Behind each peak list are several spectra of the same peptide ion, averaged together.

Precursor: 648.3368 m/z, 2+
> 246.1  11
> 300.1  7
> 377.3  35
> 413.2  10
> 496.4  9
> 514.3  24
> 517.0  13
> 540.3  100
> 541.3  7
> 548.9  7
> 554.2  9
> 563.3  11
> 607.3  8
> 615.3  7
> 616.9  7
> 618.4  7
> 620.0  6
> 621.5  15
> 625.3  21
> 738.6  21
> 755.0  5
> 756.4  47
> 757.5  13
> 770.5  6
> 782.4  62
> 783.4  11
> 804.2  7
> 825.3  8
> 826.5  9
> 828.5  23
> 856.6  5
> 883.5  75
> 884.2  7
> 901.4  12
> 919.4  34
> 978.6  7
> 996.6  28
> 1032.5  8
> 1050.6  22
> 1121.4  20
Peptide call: GLELTEIYMAR - very strong, 99%
Formula: C57H94N14O18S; Theoretical neutral mass: 1294.6591 Da; Share of listed intensity explained: 82%; Source protein: Probable coatomer subunit epsilon (sec28, O74767)
Labelled peaks: [(246.1, "y2"), (377.3, "y3"), (540.3, "y4"), (782.4, "y6"), (883.5, "y7"), (996.6, "y8"), (563.3, "y9++"), (620.0, "y10++"), (300.1, "b3"), (413.2, "b4"), (514.3, "b5"), (756.4, "b7"), (919.4, "b8"), (1050.6, "b9"), (1121.4, "b10"), (978.6, "y8-H2O"), (496.4, "b5-H2O"), (625.3, "b6-H2O"), (738.6, "b7-H2O"), (901.4, "b8-H2O"), (1032.5, "b9-H2O"), (615.3, "a6"), (541.3, "y4 iso1"), (757.5, "b7 iso1"), (783.4, "y6 iso1")]

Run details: Organism(s): Schizosaccharomyces pombe. The technique used to fragment the peptides was CID. Fragment m/z values are accurate only to about 0.5.